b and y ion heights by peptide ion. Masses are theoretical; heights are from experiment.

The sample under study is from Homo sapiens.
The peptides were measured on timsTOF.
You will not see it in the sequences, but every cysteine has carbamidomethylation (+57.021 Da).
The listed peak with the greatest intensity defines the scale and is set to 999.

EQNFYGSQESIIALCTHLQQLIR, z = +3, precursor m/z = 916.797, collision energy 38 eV
258.108 342 b2
372.151 690 b3
401.287 486 y3
519.220 217 b4
529.346 329 y4
584.816 66 y9 2+
657.404 315 y5
676.877 730 y11 2+
682.283 447 b5
739.305 256 b6
770.488 125 y6
826.337 276 b7
833.477 572 y14 2+
897.998 473 y15 2+
962.028 539 y16 2+
1005.544 434 y17 2+
1008.595 164 y8
1034.054 966 y18 2+
1083.438 322 b9
1115.586 999 y19 2+
1168.625 368 y9
1189.120 552 y20 2+
1246.142 151 y21 2+
1352.747 315 y11

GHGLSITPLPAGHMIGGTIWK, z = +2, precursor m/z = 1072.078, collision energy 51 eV
252.109 647 b3
333.192 749 y2
446.276 435 y3
452.225 379 b5
565.309 999 b6
661.367 481 y6
666.357 731 b7
774.451 370 y7
876.494 426 b9
1042.550 518 y9
1044.584 222 b11
1099.572 629 y10
1578.846 296 y15

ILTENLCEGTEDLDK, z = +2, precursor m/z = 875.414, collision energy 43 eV
328.223 398 b3
375.224 478 y3
457.266 413 b4
490.251 637 y4
571.309 688 b5
619.293 188 y5
684.393 796 b6
720.341 615 y6
777.362 999 y7
844.423 514 b7
906.405 384 y8
973.466 463 b8
1066.436 652 y9
1179.520 253 y10
1260.578 463 b11
1293.563 413 y11
1422.605 72 y12
1523.653 210 y13

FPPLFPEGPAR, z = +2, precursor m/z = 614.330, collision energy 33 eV
400.230 706 y4
455.265 477 b4
529.273 495 y5
602.334 532 b5
626.326 687 y6
773.394 770 y7
886.478 733 y8
983.531 999 y9

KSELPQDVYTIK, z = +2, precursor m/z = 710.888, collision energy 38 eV
260.197 910 y2
458.261 611 b4
524.308 500 y4
555.314 666 b5
623.376 999 y5
738.403 566 y6
798.399 522 b7
866.462 511 y7
897.468 300 b8
963.515 555 y8
1076.599 400 y9
1161.579 533 b10
1205.641 200 y10

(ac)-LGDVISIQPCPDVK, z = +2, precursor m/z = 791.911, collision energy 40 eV
246.181 101 y2
328.150 183 b3
361.208 37 y3
458.261 664 y4
618.292 112 y5
627.335 82 b6
715.344 999 y6
843.403 122 y7
868.477 87 b8
956.487 169 y8
1043.519 624 y9
1156.603 218 y10
1255.672 77 y11
1370.698 112 y12
1427.720 81 y13

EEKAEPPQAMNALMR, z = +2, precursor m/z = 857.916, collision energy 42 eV
419.243 427 y3
458.225 315 b4
587.267 401 b5
684.320 305 b6
735.364 342 y6
806.401 999 y7
909.431 406 b8
1031.512 310 y9
1128.565 358 y10
1257.608 315 y11

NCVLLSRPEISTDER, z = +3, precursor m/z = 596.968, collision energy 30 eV
275.081 530 b2
304.162 306 y2
374.149 221 b3
487.233 150 b4
595.294 435 y10 2+
607.268 135 y5
651.836 463 y11 2+
708.378 481 y12 2+
720.352 113 y6
757.912 999 y13 2+
837.928 285 y14 2+
946.448 37 y8

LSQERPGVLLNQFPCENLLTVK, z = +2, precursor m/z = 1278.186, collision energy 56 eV
347.229 147 y3
687.440 999 y6
867.468 735 b8
980.552 705 b9
1073.566 940 y9
1093.636 162 b10
1335.738 353 b12

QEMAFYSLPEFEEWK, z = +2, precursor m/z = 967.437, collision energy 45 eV
258.108 521 b2
333.192 353 y2
389.149 558 b3
460.186 536 b4
591.277 463 y4
607.254 529 b5
738.346 543 y5
770.318 646 b6
867.388 353 y6
964.441 999 y7
1077.525 257 y8
1164.557 294 y9
1327.620 220 y10
1474.689 323 y11

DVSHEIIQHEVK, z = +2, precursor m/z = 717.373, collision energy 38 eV
439.194 564 b4
512.283 514 y4
568.236 350 b5
640.341 999 y5
681.320 491 b6
753.425 638 y6
794.404 361 b7
866.509 215 y7
922.463 519 b8
995.552 440 y8
1059.522 130 b9
1132.611 231 y9
1188.564 406 b10

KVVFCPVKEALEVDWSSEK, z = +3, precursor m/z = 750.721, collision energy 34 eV
363.187 261 y3
415.733 286 b7 2+
474.307 347 b4
479.781 186 b8 2+
544.302 999 b9 2+
579.821 97 b10 2+
634.338 562 b5
636.299 183 y5
636.363 358 b11 2+
700.884 211 b12 2+
710.851 265 y12 2+
750.418 279 b13 2+
751.326 140 y6
808.912 254 y14 2+
830.459 286 b7
850.394 215 y7
888.927 544 y15 2+
962.461 251 y16 2+
979.437 64 y8
1011.996 340 y17 2+
1061.530 734 y18 2+
1087.597 333 b9
1163.558 82 y10

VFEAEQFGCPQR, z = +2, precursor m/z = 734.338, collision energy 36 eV
376.187 142 b3
400.230 999 y3
447.224 313 b4
560.261 515 y4
617.282 320 y5
704.325 291 b6
764.351 418 y6
851.393 641 b7
892.409 649 y7
1021.452 380 y8
1092.489 134 y9
1221.532 403 y10
1293.557 134 b11